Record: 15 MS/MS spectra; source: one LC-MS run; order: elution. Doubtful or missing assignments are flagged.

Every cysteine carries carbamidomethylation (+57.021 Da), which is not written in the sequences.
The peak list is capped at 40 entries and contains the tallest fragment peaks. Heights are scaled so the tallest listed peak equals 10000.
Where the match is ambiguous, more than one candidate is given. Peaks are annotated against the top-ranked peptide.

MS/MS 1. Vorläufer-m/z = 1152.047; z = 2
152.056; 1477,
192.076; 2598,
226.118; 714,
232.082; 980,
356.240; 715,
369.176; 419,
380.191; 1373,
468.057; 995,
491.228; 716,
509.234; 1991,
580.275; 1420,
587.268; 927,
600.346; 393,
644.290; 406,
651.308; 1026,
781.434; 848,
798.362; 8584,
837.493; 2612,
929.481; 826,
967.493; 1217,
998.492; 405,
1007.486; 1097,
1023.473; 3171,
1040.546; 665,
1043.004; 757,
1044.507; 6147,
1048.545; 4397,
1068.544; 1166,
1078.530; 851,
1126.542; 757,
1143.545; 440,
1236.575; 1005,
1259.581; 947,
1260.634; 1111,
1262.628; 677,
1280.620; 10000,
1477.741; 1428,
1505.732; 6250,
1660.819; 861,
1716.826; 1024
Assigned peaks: 587.268 [y6] | 644.290 [y7 +G] | 798.362 [y9 +PG] | 1023.473 [y11 +PQ] | 356.240 [b3 +ARK] | 781.434 [b8] | 967.493 [b10 +GE] | 1068.544 [b11 +T] | 1280.620 [b13 +PD] | 1505.732 [b15 +PQ] | 1716.826 [b18 +PGG] | 1007.486 [b21^2+ +PAE] | 1043.004 [b22^2+ +A] | 1078.530 [b23^2+ +A] | 1040.546 [a11] | 1477.741 [a15] | 1143.545 [p-NH3^2+] | 226.118 [int. PQ] | 369.176 [int. PAEA] | 380.191 [int. PQPG] | 509.234 [int. PGGPAE]
Sequence: ARKPAAGEGETPDPQPGGPAEAAE
Confidence: 0.90
Could also be: none found
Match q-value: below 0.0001
Species: Ruegeria pomeroyi
Residues the ladder does not order: A1-K3, P4-E8, G9-E10, P12-D13, P14-Q15, P16-G17, P19-E21

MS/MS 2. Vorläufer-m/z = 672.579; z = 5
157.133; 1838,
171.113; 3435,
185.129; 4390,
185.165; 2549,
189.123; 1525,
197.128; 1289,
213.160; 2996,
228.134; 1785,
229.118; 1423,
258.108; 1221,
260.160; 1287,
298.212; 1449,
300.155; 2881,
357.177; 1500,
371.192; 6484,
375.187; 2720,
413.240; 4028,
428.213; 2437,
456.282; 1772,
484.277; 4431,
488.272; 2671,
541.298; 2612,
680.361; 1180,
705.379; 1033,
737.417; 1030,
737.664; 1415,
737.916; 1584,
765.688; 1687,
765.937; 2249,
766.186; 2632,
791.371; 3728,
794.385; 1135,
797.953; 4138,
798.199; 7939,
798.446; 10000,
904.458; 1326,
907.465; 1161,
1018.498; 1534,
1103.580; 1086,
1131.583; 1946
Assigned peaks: nothing assigned
Sequence: no reliable match

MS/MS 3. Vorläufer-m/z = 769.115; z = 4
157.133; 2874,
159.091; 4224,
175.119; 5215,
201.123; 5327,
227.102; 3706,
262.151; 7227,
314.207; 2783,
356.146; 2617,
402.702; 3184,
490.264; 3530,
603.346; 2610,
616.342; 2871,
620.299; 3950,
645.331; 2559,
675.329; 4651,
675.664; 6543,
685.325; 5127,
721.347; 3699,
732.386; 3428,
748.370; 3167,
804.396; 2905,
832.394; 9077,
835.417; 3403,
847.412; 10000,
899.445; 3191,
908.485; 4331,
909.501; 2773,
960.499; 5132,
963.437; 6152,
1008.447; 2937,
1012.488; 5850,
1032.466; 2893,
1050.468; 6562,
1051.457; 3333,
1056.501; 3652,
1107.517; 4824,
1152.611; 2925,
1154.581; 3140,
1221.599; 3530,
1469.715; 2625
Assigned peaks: 175.119 [y1 +R] | 262.151 [y2 +S] | 490.264 [y4 +VE] | 603.346 [y5 +I] | 732.386 [y6 +E] | 847.412 [y7 +D] | 960.499 [y8 +I] | 1154.581 [y10 +GH] | 1469.715 [y12 +EW] | 899.445 [y15^2+ +EAK] | 1012.488 [y17^2+ +PE] | 675.329 [y17^3+] | 685.325 [b6] | 832.394 [b7 +F] | 963.437 [b8 +M] | 1050.468 [b9 +S] | 1032.466 [b9-H2O] | 157.133 [a2] | 804.396 [a7] | 227.102 [int. PE] | 356.146 [int. PEE] | 159.091 [imm(W)] | 675.664 [y17^3+ M+1]
Sequence: ALDRDNFMSPEEAKEWGHIDEIVESR
Confidence: 0.99
Could also be: none found
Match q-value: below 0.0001
Species: Ruegeria pomeroyi
Residues the ladder does not order: A1-N6, P10-E11, E12-K14, E15-W16, G17-H18, V23-E24

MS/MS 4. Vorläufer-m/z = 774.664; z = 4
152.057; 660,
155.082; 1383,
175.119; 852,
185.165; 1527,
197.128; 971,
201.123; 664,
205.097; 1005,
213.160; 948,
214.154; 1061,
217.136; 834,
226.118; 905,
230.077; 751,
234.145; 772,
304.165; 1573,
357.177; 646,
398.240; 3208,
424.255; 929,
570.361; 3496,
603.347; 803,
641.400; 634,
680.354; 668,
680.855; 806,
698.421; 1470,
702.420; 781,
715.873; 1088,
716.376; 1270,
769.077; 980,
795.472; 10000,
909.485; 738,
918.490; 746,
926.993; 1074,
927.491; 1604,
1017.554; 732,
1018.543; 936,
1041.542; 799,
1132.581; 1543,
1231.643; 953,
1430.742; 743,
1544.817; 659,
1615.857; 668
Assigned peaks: 570.361 [y6] | 641.400 [y7 +A] | 698.421 [y8 +G] | 795.472 [y9 +P] | 398.240 [y9^2+] | 205.097 [b2 +FG] | 304.165 [b3 +V] | 918.490 [b8] | 1017.554 [b9 +V] | 1132.581 [b10 +D] | 1231.643 [b11 +V] | 680.354 [b12^2+ +Q] | 1430.742 [b13 +A] | 715.873 [b13^2+] | 155.082 [int. PG] | 197.128 [int. VP] | 226.118 [int. PGA] | 230.077 [int. DN] | 357.177 [int. LAGD] | 424.255 [int. PGIGV] | 680.855 [b12^2+ M+1] | 716.376 [b13^2+ M+1]
Sequence: FGVFPDRVVDVQALAGDSVDNVPGAPGIGVK
Confidence: 0.90
Could also be: none found
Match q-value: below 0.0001
Species: Ruegeria pomeroyi
Residues the ladder does not order: F1-G2, F4-V8, L14-V22, P26-K31

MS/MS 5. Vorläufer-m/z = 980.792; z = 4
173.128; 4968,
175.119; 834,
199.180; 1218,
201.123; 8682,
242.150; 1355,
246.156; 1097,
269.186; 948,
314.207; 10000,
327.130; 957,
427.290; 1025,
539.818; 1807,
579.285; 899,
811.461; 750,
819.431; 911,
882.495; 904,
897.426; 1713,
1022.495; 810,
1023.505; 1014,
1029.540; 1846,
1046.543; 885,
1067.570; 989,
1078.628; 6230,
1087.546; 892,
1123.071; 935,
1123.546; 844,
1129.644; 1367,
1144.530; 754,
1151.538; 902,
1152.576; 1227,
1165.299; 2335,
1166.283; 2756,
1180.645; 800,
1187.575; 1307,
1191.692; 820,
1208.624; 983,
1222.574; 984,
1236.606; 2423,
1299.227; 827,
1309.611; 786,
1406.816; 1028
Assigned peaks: 811.461 [y7] | 882.495 [y8 +A] | 1078.628 [y10 +PV] | 539.818 [y10^2+] | 1191.692 [y11 +I] | 1129.644 [y21^2+] | 1299.227 [y24^2+ +PEI] | 1165.299 [y32^3+] | 201.123 [b2 +TV] | 314.207 [b3 +L] | 427.290 [b4 +I] | 173.128 [a2] | 327.130 [int. PDN]
Sequence: TVLIPAENEKDLPEIPDNVKEGLTIIPVAHVSEVLK
Confidence: 0.90
Could also be: none found
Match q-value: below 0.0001
Species: Ruegeria pomeroyi
Residues the ladder does not order: T1-V2, P5-L12, P13-I15, P16-I25, P27-V28, H30-K36

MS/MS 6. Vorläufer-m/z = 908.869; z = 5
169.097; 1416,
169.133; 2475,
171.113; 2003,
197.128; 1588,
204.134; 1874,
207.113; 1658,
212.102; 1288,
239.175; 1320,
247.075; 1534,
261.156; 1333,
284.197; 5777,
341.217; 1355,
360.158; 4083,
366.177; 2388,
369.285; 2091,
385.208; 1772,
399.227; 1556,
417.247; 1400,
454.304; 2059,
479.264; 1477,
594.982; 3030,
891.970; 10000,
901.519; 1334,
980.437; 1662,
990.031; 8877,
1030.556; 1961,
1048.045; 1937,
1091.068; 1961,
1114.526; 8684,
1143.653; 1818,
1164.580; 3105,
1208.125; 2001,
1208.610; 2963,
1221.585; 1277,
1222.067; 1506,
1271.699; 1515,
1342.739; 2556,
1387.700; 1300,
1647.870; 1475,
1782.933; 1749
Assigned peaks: nothing assigned
Sequence: none found

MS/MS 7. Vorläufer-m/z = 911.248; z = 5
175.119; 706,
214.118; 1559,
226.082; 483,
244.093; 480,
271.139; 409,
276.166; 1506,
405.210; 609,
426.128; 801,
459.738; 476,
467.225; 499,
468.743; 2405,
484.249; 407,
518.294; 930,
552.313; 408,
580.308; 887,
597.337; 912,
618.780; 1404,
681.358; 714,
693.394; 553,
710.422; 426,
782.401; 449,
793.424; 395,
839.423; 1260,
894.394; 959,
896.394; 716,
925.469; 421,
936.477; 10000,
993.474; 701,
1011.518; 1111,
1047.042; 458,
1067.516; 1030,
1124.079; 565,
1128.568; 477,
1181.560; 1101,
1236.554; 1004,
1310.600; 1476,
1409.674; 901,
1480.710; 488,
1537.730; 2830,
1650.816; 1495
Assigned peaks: nothing assigned
Sequence: unassigned

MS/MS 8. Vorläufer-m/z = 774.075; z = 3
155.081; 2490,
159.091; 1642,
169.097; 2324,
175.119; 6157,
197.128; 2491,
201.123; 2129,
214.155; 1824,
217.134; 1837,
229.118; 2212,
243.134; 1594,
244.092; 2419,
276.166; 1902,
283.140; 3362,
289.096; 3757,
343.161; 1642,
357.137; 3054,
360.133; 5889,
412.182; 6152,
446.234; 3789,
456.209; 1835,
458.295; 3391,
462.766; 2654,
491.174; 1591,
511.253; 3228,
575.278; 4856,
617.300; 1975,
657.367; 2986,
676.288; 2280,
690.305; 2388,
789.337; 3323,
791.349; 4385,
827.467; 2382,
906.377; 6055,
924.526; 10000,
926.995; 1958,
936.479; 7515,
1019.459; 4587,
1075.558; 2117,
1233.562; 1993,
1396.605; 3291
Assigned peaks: nothing assigned
Sequence: no peptide assigned
Part of the spectrum fits: ATLEMALMGDGVPANEVYDVLDTDEGVDR/4 at m/z 774.61, with 175.119 [y1] | 446.234 [y4] | 575.278 [y5] | 617.300 [b6] | 690.305 [y6] | 791.349 [y7] | 906.377 [y8] | 1019.459 [y9] | 1233.562 [y11]

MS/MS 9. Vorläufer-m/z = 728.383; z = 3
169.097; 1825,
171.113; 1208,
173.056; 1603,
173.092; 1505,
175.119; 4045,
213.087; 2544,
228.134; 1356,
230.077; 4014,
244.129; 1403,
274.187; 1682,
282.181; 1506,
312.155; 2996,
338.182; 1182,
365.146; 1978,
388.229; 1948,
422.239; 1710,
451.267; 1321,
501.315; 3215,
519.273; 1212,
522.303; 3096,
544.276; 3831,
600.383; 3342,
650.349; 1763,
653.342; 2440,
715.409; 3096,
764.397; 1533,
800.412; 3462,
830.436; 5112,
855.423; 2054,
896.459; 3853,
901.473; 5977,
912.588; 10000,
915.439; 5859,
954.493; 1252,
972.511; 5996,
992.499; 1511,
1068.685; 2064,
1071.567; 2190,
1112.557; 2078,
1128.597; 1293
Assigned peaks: nothing assigned
Sequence: none found
Part of the spectrum fits: DGGYPPLNLDNIDFMALYR/3 at m/z 728.69, with 173.056 [b2] | 175.119 [y1] | 230.077 [b3] | 338.182 [y2] | 451.267 [y3] | 522.303 [y4] | 653.342 [y5] | 800.412 [y6] | 915.439 [y7]

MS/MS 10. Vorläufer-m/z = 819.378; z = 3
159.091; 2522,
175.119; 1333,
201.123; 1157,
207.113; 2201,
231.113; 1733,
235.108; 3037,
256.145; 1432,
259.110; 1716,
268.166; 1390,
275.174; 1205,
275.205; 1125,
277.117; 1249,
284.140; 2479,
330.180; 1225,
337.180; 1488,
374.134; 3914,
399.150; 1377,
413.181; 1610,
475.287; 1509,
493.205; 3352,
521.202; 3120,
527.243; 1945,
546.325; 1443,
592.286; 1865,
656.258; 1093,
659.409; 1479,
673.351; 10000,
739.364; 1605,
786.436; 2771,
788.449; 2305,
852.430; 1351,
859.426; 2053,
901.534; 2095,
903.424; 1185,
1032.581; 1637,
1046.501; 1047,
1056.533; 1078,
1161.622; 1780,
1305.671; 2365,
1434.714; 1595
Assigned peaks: 275.205 [y2 +KK] | 673.351 [y6] | 337.180 [y6^2+] | 786.436 [y7 +L] | 1305.671 [y12] | 1434.714 [y13 +E] | 859.426 [y15^2+ +PW] | 259.110 [b2 +(pyro)-QF] | 374.134 [b3 +D] | 521.202 [b4 +F] | 231.113 [a2] | 493.205 [a4] | 256.145 [int. PW-CO] | 268.166 [int. LPG] | 284.140 [int. PW] | 399.150 [int. PGDE] | 413.181 [int. PWE] | 527.243 [int. PGDEK] | 159.091 [imm(W)]
Sequence: (pyro)-QFDFMSPWEGADYILPGDEKK
Confidence: 0.90
Could also be: none found
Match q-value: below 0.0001
Species: Ruegeria pomeroyi
Residues the ladder does not order: Q1-F2, M5-S6, P7-W8, G10-I14, P16-E19
Likely co-fragmented peptide: ISFEEMLELASLGAK/2 at m/z 819.43, with 201.123 [b2] | 275.174 [y3] | 475.287 [y5] | 546.325 [y6] | 659.409 [y7] | 788.449 [y8] | 901.534 [y9] | 1032.581 [y10] | 1161.622 [y11]

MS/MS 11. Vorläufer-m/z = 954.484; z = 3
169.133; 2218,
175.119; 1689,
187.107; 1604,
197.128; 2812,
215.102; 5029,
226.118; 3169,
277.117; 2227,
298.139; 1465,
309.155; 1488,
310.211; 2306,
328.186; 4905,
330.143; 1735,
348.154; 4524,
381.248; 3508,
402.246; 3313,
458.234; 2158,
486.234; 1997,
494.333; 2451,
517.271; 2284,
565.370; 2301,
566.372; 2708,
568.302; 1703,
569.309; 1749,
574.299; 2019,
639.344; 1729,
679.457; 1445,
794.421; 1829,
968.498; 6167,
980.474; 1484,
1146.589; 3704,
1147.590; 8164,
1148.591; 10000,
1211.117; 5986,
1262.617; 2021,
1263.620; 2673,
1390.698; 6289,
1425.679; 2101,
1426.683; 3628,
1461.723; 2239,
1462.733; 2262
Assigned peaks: nothing assigned
Sequence: none found

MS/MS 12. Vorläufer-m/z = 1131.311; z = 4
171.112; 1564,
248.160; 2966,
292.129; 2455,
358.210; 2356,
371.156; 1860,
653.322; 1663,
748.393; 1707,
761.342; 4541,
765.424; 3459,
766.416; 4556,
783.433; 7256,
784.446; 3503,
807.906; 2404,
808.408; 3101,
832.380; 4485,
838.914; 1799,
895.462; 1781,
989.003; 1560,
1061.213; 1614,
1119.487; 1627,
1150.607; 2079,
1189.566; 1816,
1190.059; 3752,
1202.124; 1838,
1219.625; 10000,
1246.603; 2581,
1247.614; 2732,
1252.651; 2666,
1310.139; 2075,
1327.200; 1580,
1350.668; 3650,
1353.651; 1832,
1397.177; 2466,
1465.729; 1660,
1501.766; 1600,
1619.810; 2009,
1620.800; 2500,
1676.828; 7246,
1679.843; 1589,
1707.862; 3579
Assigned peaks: 808.408 [b14^2+]
Sequence: LVVHADNAKFPFEFFWVNNDAINAFAFFGGHIGVHTGLM(ox)R
Confidence: 0.25
Could also be: something unlisted 0.75

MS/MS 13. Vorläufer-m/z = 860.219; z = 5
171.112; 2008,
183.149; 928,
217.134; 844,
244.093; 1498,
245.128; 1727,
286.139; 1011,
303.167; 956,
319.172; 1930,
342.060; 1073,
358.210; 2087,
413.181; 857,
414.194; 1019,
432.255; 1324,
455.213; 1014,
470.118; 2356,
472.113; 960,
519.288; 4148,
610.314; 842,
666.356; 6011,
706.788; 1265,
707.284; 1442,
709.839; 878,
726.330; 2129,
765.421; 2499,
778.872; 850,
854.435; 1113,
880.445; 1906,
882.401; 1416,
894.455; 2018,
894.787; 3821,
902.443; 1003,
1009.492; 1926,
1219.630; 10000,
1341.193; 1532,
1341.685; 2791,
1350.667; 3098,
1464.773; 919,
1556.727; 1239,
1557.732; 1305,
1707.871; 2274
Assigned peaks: nothing assigned
Sequence: no reliable match

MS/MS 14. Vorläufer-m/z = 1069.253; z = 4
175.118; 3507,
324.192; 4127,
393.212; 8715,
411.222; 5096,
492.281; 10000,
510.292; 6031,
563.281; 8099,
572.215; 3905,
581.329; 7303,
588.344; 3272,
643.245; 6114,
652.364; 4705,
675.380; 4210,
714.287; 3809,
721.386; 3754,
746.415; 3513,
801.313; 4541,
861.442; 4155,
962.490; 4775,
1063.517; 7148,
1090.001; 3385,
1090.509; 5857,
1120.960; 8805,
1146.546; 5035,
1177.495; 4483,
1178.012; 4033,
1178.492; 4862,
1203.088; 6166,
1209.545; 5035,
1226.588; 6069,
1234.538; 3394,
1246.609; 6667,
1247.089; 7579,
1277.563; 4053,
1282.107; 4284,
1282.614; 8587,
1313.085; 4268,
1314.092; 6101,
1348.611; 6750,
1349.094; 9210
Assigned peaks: nothing assigned
Sequence: unknown
Part of the spectrum fits: ANNISYEPVPIETNAEAQQQYLAGACDVYTTDASGLAATR/4 at m/z 1069.00, with 175.118 [y1] | 588.344 [y6] | 675.380 [y7] | 746.415 [y8] | 861.442 [y9] | 962.490 [y10]

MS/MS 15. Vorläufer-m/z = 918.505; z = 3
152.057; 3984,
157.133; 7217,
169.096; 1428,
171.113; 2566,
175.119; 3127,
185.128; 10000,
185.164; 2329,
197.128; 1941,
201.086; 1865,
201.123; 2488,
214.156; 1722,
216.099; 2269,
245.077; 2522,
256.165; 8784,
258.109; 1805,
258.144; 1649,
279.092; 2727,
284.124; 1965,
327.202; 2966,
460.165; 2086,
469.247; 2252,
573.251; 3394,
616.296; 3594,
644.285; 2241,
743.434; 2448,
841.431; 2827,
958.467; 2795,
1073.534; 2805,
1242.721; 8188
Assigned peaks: nothing assigned
Sequence: no reliable match

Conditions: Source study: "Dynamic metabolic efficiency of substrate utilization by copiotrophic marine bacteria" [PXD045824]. Species in the dataset: Alteromonas macleodii and Ruegeria pomeroyi DSS-3. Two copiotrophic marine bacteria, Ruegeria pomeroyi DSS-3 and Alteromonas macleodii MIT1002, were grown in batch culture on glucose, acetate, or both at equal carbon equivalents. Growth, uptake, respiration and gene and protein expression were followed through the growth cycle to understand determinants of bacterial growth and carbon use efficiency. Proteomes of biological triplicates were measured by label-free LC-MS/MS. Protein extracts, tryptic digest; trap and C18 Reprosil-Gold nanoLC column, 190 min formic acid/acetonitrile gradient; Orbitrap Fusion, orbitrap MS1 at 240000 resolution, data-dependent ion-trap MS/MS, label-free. Sample details: strain: DSS-3; material: cells; medium: glucose + acetate. Proteolytic enzyme: trypsin. What were the spectra measured on? Orbitrap Fusion.